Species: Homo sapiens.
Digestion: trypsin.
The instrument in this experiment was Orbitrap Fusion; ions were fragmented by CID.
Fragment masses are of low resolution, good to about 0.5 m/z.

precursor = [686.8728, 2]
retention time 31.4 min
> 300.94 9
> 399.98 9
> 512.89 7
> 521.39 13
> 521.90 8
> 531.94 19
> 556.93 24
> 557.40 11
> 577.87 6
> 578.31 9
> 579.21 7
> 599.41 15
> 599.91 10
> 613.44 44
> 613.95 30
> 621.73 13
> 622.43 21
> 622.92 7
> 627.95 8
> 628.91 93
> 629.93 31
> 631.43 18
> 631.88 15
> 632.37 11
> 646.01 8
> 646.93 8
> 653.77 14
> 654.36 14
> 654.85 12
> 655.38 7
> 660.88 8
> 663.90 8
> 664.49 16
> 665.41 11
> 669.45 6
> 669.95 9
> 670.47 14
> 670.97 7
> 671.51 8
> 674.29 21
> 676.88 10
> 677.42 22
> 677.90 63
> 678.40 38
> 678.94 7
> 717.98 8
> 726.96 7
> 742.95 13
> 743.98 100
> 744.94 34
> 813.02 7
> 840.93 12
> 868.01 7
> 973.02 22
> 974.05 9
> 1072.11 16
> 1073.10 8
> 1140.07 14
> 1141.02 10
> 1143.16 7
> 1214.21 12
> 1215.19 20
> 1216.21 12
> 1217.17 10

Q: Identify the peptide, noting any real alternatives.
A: [TMT6plex]-AVGGDRQEAIQ (confidence 90%)

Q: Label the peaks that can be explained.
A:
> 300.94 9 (b1+)
> 399.98 9 (b2+)
> 512.89 7 (unknown)
> 521.39 13 (unknown)
> 521.90 8 (unknown)
> 531.94 19 (unknown)
> 556.93 24 (unknown)
> 557.40 11 (unknown)
> 577.87 6 (unknown)
> 578.31 9 (unknown)
> 579.21 7 (unknown)
> 599.41 15 (unknown)
> 599.91 10 (unknown)
> 613.44 44 (b10++)
> 613.95 30 (unknown)
> 621.73 13 (unknown)
> 622.43 21 (unknown)
> 622.92 7 (unknown)
> 627.95 8 (unknown)
> 628.91 93 (b5+)
> 629.93 31 (b5+ 13C)
> 631.43 18 (unknown)
> 631.88 15 (unknown)
> 632.37 11 (unknown)
> 646.01 8 (unknown)
> 646.93 8 (unknown)
> 653.77 14 (unknown)
> 654.36 14 (unknown)
> 654.85 12 (unknown)
> 655.38 7 (unknown)
> 660.88 8 (unknown)
> 663.90 8 (unknown)
> 664.49 16 (unknown)
> 665.41 11 (unknown)
> 669.45 6 (unknown)
> 669.95 9 (unknown)
> 670.47 14 (unknown)
> 670.97 7 (unknown)
> 671.51 8 (unknown)
> 674.29 21 (unknown)
> 676.88 10 (unknown)
> 677.42 22 (unknown)
> 677.90 63 (prec-H2O++)
> 678.40 38 (prec-NH3++)
> 678.94 7 (unknown)
> 717.98 8 (unknown)
> 726.96 7 (y6-NH3+)
> 742.95 13 (unknown)
> 743.98 100 (y6+)
> 744.94 34 (y6+ 13C)
> 813.02 7 (unknown)
> 840.93 12 (unknown)
> 868.01 7 (unknown)
> 973.02 22 (y9+)
> 974.05 9 (y9+ 13C)
> 1072.11 16 (y10+)
> 1073.10 8 (y10+ 13C)
> 1140.07 14 (unknown)
> 1141.02 10 (unknown)
> 1143.16 7 (unknown)
> 1214.21 12 (unknown)
> 1215.19 20 (unknown)
> 1216.21 12 (unknown)
> 1217.17 10 (unknown)